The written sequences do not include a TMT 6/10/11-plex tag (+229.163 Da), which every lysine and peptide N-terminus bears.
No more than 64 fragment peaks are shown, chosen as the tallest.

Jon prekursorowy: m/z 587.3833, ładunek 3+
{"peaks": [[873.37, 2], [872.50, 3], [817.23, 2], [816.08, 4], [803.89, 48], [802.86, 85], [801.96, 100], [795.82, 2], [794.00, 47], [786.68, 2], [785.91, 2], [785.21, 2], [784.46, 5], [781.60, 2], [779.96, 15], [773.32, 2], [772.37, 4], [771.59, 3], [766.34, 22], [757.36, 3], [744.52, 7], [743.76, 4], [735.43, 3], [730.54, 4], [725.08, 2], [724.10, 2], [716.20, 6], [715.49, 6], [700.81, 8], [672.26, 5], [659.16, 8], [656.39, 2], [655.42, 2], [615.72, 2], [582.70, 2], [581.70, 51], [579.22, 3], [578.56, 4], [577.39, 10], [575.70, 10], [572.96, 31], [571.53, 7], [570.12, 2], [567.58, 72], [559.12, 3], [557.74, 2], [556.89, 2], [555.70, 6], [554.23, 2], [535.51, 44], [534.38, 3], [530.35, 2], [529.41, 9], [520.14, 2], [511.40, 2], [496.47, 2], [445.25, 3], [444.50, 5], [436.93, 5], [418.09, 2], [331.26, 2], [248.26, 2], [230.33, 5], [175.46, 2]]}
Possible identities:
1) TISKPKGSVR - 0.99
Elemental formula: C70[13C]12H145N18[15N]3O20; Precursor neutral mass: 1759.128 Da
Ions assigned: b1 at 331.26 | y6^2 at 436.93 | b2 at 444.50 | b9^3 at 529.41 | precursor-H2O^3 at 581.70 | y8^2 at 659.16 | y9^2 at 715.49 | b9^2 at 794.00 | y6 at 872.50 | y6 13C at 873.37

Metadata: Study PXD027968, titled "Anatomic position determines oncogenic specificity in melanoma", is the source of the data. Sample organism: Homo sapiens. Conditions of this sample: strain: WM3918; material: melanoma cells; genotype: CRKL overexpression; extract: anti-V5 immunoprecipitation; multiplexed groups: V5-tagged CRKL bait (6 replicates) and untagged CRKL control (5 replicates). For digestion, trypsin was used. Measured on Orbitrap Fusion Lumos (CID). Fragments were measured at unit resolution, so match them within 0.5 m/z.